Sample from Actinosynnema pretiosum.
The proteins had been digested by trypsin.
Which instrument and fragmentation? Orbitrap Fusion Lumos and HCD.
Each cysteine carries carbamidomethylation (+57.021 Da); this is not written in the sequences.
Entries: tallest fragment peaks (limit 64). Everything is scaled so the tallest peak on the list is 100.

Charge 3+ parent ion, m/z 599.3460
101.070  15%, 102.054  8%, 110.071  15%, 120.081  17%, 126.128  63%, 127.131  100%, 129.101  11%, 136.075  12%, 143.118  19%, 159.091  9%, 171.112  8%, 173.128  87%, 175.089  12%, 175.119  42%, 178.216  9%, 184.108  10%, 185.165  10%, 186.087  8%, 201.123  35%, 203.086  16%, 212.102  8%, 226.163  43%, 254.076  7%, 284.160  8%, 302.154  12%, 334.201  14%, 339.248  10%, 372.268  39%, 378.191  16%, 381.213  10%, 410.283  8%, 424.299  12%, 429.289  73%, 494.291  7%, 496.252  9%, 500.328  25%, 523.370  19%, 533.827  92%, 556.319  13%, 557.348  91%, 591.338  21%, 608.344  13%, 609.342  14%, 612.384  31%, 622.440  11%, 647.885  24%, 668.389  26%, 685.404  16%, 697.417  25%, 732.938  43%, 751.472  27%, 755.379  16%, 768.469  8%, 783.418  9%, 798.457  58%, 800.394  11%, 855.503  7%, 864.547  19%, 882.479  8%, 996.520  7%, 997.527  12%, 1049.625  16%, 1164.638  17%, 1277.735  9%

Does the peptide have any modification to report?
Yes, list deamidation on N7.

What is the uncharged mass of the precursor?
That works out to 1795.016 Da: (m/z − 1.00728) × 3.

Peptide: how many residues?
Residues: 16.

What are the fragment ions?
y1 +R = 175.12, y5 = 612.38, y6 +R = 768.47, y9^2+ +GQL = 533.83, y10^2+ +N[Deamidated] = 591.34, y11^2+ +L = 647.89, y12^2+ +V = 697.42, y13^2+ +A = 732.94, y14^2+ +M = 798.46, b2 +TV = 201.12, y7-NH3 = 864.55, y9-NH3 = 1049.63, y10-NH3 = 1164.64, y11-NH3 = 1277.74, a2 = 173.13, VMA internal = 302.15, imm Q = 101.07

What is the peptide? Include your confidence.
TVMAVLN[Deamidated]GQLRPIQVR
Confidence: 99%

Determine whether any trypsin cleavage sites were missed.
The peptide contains none.